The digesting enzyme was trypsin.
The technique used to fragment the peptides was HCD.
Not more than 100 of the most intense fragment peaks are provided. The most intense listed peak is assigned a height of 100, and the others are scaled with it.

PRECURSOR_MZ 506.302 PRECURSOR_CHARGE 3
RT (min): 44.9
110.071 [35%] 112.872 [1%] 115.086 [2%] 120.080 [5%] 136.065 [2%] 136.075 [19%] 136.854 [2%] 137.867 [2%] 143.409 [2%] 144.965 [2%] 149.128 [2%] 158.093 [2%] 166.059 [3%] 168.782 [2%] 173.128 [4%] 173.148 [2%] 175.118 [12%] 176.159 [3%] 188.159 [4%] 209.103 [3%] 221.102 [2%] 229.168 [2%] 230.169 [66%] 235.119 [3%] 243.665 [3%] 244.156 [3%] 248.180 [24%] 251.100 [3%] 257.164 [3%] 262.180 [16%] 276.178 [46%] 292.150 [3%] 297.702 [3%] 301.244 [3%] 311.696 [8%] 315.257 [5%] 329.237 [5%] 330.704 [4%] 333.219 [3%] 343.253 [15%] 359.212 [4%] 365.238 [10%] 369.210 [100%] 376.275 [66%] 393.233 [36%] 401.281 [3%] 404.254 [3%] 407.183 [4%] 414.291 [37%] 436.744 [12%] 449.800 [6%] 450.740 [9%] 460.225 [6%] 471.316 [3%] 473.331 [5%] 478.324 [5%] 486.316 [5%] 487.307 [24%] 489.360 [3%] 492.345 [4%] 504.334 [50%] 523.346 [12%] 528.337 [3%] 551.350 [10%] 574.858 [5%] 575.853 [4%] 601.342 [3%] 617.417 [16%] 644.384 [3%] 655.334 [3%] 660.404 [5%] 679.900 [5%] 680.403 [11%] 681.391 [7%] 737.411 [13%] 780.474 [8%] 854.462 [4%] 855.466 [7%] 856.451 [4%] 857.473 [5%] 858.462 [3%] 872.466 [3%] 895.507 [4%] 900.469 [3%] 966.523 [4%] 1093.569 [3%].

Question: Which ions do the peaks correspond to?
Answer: y1 +K[+229.1629] = 376.275 | y2 +Q = 504.334 | y3 +L = 617.417 | y4 +Y = 780.474 | y5 +D = 895.507 | b1 +[+229.1629]-L = 343.253 | b2 +A = 414.291 | b3 +H = 551.350 | b3++ = 276.178 | b4++ +A = 311.696 | b5 +D = 737.411 | b5++ = 369.210 | b6 +Y = 900.469 | b6++ = 450.740 | y2-NH3 = 487.307 | y2-NH3++ = 244.156 | a1 = 315.257 | internal AH = 209.103 | imm(H) = 110.071 | imm(Y) = 136.075 | whole tag = 230.169

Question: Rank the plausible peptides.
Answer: [+229.1629]-LAHADYLQK[+229.1629]
Probability: 0.99

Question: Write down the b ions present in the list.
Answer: b1, b2, b3, b4, b5 and b6.

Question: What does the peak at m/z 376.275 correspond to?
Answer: m/z 376.275 is y1: the last residue (K), charge 1+.